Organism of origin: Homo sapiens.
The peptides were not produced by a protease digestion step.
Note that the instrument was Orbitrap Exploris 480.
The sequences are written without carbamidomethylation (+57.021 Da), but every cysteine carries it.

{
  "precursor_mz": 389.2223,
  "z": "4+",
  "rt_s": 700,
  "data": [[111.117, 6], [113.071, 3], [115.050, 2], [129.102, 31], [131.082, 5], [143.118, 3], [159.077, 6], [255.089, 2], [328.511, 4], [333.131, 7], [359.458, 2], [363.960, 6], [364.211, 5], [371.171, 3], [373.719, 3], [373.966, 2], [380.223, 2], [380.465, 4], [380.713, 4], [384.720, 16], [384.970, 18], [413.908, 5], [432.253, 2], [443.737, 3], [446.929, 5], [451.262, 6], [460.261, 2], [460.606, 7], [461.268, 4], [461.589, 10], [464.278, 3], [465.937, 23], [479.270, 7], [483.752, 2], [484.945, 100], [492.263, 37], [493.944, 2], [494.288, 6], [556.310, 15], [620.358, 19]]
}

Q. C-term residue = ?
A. The residue is threonine (T).

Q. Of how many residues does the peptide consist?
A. 14 amino acid residues.

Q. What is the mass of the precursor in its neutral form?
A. 1552.860 Da [(m/z − 1.00728) × 4].

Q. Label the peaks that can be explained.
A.
mz,ion
443.737,y7 2+
492.263,y8 2+
328.511,y8 3+
556.310,y9 2+
620.358,y10 2+
413.908,y10 3+
446.929,y11 3+
465.937,y12 3+
484.945,y13 3+
363.960,y13 4+
159.077,b2
483.752,y8-NH3 2+
131.082,a2
384.720,precursor-H2O 4+
384.970,precursor-NH3 4+
115.050,internal GG
364.211,y13 4+ 13C

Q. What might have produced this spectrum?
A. TGGVKKPHRYRPGT, probability 0.99